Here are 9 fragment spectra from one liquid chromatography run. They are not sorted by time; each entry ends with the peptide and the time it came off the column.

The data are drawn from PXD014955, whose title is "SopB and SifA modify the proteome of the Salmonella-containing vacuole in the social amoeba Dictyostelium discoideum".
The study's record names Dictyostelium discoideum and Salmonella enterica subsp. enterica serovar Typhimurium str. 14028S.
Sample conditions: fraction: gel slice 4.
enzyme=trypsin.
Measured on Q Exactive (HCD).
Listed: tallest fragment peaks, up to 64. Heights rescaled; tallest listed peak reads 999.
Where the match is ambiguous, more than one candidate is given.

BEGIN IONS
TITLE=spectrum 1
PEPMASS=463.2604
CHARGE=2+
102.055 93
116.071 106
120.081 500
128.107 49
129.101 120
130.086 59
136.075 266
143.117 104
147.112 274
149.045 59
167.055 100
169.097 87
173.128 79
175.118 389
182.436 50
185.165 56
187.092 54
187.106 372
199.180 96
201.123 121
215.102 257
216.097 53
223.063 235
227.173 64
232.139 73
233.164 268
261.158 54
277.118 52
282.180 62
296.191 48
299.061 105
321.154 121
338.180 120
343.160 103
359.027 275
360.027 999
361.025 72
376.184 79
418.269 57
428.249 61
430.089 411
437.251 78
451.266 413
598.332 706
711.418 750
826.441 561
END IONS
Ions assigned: {"y1": 175.118, "y2": 338.180, "y3": 451.266, "y4": 598.332, "y5": 711.418, "y6": 826.441, "b2": 215.102, "y2-NH3": 321.154, "a2": 187.106, "int LF-CO": 233.164, "int LF": 261.158, "int DLF": 376.184, "Imm-F": 120.081, "Imm-Y": 136.075}
Proposed peptide: VDLFIYR (confidence 99%)
RT (min): 15.6

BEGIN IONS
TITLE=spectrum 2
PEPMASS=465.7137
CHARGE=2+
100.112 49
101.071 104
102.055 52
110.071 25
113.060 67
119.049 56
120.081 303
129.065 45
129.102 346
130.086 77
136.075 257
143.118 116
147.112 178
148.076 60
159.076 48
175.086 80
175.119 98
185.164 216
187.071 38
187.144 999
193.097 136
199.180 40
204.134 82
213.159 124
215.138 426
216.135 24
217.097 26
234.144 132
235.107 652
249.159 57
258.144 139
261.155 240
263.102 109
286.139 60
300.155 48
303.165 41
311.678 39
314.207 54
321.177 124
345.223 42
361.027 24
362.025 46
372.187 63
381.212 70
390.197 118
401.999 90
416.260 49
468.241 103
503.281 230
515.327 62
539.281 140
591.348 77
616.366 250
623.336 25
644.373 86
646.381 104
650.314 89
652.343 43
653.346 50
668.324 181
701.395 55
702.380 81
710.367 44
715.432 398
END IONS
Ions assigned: {"y1": 147.112, "y2": 234.144, "y3": 321.177, "y4": 468.241, "y5": 539.281, "y6": 668.324, "b2": 263.102, "y1-H2O": 129.102, "y1-NH3": 130.086, "y2-H2O": 216.135, "y3-H2O": 303.165, "y6-H2O": 650.314, "a2": 235.107, "Imm-E": 102.055, "Imm-F": 120.081}
Proposed peptide: DFEAFSSK (confidence 99%)
RT (min): 10.7

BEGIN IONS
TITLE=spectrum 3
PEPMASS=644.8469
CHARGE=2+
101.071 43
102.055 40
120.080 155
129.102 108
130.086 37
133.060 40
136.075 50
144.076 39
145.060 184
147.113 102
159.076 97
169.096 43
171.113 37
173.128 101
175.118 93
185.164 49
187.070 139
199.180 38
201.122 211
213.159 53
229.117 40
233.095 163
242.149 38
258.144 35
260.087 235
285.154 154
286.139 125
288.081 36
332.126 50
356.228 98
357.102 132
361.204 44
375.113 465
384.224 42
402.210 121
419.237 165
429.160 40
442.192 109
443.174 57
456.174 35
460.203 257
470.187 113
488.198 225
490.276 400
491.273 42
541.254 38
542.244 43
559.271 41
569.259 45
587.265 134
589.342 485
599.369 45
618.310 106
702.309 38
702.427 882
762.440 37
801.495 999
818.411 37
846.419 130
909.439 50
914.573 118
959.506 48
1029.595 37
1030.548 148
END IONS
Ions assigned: {"y1": 175.118, "y3": 419.237, "y4": 490.276, "y5": 589.342, "y6": 702.427, "y7": 801.495, "y8": 914.573, "b2": 145.060, "b3": 260.087, "b4": 375.113, "b5": 488.198, "b6": 587.265, "y3-NH3": 402.210, "b4-H2O": 357.102, "b5-H2O": 470.187, "b6-H2O": 569.259, "a5": 460.203, "a6": 559.271, "int AP": 169.096, "int VA": 171.113, "int IV-CO": 185.164, "int DI-CO": 201.122, "int IV": 213.159, "int DI": 229.117, "int GDD": 288.081, "Imm-F": 120.080}
Proposed peptide: SGDDIVIVAPFR (confidence 99%)
RT (min): 17.0

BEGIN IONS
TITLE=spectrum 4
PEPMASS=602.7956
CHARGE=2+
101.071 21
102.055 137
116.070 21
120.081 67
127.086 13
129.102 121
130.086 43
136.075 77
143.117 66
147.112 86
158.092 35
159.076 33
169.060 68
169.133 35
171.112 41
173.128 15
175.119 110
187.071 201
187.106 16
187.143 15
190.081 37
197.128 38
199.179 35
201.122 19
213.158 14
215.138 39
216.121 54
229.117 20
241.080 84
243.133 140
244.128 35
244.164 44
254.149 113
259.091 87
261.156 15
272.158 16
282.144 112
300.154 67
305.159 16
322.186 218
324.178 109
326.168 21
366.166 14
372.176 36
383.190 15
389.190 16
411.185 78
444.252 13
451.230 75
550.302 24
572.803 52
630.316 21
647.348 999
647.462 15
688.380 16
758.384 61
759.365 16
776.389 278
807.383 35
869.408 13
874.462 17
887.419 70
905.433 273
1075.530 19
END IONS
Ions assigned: {"y1": 175.119, "y2": 322.186, "y3": 451.230, "y5": 647.348, "y5++": 324.178, "y6": 776.389, "y7": 905.433, "y9": 1075.530, "b2": 187.071, "b3": 300.154, "y1-NH3": 158.092, "y2-NH3": 305.159, "y5-NH3": 630.316, "y6-H2O": 758.384, "y6-NH3": 759.365, "y7-H2O": 887.419, "b2-H2O": 169.060, "b3-H2O": 282.144, "b4-H2O": 411.185, "a1": 102.055, "a2": 159.076, "a3": 272.158, "int GL-CO": 143.117, "int PV-CO": 169.133, "int GL": 171.112, "int PV": 197.128, "int VE-CO": 201.122, "int LE-CO": 215.138, "int VE": 229.117, "int EE-H2O": 241.080, "int LE": 243.133, "int EE": 259.091, "int EPV": 326.168, "int LEE": 372.176, "Imm-F": 120.081}
Proposed peptide: EGLEEPVEFR (confidence 99%)
RT (min): 13.1

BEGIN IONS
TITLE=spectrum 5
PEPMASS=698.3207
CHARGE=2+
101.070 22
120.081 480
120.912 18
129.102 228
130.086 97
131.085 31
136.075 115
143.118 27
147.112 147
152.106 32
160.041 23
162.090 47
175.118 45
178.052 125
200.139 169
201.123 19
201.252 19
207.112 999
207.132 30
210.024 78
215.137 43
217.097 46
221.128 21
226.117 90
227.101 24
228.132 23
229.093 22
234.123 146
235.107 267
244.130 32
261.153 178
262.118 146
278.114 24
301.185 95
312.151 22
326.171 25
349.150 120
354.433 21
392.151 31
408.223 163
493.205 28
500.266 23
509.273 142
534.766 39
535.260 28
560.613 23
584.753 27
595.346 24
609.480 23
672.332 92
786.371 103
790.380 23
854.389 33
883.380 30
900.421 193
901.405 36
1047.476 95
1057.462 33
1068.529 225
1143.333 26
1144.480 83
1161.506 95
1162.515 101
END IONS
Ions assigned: {"y1": 147.112, "y2": 261.153, "y3": 408.223, "y4": 509.273, "y5": 672.332, "y6": 786.371, "y7": 900.421, "y8": 1047.476, "b2": 235.107, "b3": 349.150, "y1-H2O": 129.102, "y1-NH3": 130.086, "y2-NH3": 244.130, "y7-NH3": 883.380, "b2-H2O": 217.097, "a2": 207.112, "int NN": 229.093, "int FN-CO": 234.123, "int FN": 262.118, "int NY": 278.114, "int NNYT": 493.205, "Imm-F": 120.081, "Imm-Y": 136.075}
Proposed peptide: SFNFNNYTFNK (confidence 99%)
RT (min): 15.3

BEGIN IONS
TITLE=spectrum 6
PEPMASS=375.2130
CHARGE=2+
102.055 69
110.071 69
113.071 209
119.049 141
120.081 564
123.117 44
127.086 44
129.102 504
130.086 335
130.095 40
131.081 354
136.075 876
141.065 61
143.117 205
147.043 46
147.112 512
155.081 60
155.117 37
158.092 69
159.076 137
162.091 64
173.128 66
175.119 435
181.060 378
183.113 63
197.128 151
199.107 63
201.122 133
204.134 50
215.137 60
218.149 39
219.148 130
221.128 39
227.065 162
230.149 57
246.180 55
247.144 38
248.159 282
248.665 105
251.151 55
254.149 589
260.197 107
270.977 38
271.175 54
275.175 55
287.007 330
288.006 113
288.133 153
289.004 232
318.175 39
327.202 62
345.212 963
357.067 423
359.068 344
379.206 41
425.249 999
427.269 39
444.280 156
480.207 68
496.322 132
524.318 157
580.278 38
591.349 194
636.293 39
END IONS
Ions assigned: {"y1": 147.112, "y2": 248.159, "y3": 345.212, "y4": 444.280, "y5": 591.349, "b2": 159.076, "y1-H2O": 129.102, "y1-NH3": 130.086, "y2-H2O": 230.149, "y3-H2O": 327.202, "b2-H2O": 141.065, "b3-H2O": 288.133, "a2": 131.081, "Imm-F": 120.081}
Proposed peptide: GTFVPTK (confidence 95%)
RT (min): 7.9

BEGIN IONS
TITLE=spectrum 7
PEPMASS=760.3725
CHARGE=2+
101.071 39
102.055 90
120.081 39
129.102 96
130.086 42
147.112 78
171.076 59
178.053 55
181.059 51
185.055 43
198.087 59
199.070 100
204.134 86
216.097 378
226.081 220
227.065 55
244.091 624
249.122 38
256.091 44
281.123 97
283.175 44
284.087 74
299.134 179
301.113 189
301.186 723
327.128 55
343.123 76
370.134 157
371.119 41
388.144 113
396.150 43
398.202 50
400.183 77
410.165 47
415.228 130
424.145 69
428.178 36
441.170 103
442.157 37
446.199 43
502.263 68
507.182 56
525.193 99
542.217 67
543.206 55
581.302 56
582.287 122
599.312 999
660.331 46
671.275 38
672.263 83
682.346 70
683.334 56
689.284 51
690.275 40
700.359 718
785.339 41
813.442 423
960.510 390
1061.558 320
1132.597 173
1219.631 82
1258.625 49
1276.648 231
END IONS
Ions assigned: {"y1": 147.112, "y2": 204.134, "y3": 301.186, "y4": 415.228, "y5": 502.263, "y6": 599.312, "y7": 700.359, "y8": 813.442, "y9": 960.510, "y10": 1061.558, "y11": 1132.597, "y12": 1219.631, "y13": 1276.648, "b2": 244.091, "b3": 301.113, "b4": 388.144, "y1-H2O": 129.102, "y1-NH3": 130.086, "y3-H2O": 283.175, "y4-NH3": 398.202, "y6-H2O": 581.302, "y6-NH3": 582.287, "y7-H2O": 682.346, "y7-NH3": 683.334, "b2-H2O": 226.081, "b2-NH3": 227.065, "b3-NH3": 284.087, "b4-H2O": 370.134, "b4-NH3": 371.119, "b5-H2O": 441.170, "b5-NH3": 442.157, "b6-H2O": 542.217, "b6-NH3": 543.206, "b7-H2O": 689.284, "b7-NH3": 690.275, "a2": 216.097, "int TF": 249.122, "int PSN-H2O": 281.123, "int PSN": 299.134, "int TPSN": 400.183, "Imm-E": 102.055, "Imm-F": 120.081}
Proposed peptide: NEGSATFITPSNPGK (confidence 99%)
RT (min): 9.9

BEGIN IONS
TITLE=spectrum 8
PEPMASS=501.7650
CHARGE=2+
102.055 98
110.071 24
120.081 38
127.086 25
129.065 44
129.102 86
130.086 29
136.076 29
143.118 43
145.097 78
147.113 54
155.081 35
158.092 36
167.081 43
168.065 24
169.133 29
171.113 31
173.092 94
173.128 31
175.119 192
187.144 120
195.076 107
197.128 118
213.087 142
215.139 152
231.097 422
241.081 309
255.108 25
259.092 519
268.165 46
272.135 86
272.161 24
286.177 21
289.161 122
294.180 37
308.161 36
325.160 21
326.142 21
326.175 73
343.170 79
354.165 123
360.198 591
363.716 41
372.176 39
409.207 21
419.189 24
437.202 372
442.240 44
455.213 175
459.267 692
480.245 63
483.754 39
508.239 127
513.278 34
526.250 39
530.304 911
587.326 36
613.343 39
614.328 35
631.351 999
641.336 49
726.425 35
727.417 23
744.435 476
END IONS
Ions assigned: {"y1": 175.119, "y2": 289.161, "y3": 360.198, "y4": 459.267, "y5": 530.304, "y6": 631.351, "y7": 744.435, "b2": 259.092, "b3": 372.176, "y1-NH3": 158.092, "y2-NH3": 272.135, "y3-NH3": 343.170, "y4-NH3": 442.240, "y5-NH3": 513.278, "y6-H2O": 613.343, "y6-NH3": 614.328, "y7-H2O": 726.425, "y7-H2O++": 363.716, "b2-H2O": 241.081, "b3-H2O": 354.165, "b4-H2O": 455.213, "b5-H2O": 526.250, "a1": 102.055, "a2": 231.097, "int AV-CO": 143.118, "int TA-CO": 145.097, "int TA-H2O": 155.081, "int AV": 171.113, "int TA": 173.092, "int LT-CO": 187.144, "int LT-H2O": 197.128, "int LT": 215.139, "int LTA-H2O": 268.165, "int TAV": 272.161, "int LTA": 286.177}
Proposed peptide: EELTAVANR (confidence 99%)
RT (min): 8.7

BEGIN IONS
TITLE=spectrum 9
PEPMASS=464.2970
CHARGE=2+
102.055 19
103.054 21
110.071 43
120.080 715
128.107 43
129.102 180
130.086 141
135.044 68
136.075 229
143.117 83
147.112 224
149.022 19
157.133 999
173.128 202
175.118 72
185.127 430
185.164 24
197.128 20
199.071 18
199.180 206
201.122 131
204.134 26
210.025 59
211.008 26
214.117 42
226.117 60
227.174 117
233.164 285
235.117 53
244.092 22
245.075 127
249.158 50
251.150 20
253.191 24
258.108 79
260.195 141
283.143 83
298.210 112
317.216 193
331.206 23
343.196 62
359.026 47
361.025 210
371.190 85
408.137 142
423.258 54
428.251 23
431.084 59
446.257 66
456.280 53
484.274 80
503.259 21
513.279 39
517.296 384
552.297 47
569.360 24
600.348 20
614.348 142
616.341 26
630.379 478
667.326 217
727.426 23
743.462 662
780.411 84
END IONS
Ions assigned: {"y1": 147.112, "y2": 260.195, "y3": 317.216, "y4": 446.257, "y5": 517.296, "y6": 630.379, "y7": 743.462, "b2": 185.127, "b3": 298.210, "y1-H2O": 129.102, "y1-NH3": 130.086, "y4-H2O": 428.251, "a2": 157.133, "int II-CO": 199.180, "int II": 227.174, "int AEG": 258.108, "int LAEG": 371.190, "Imm-E": 102.055}
Proposed peptide: AIILAEGIK (confidence 99%)
RT (min): 12.4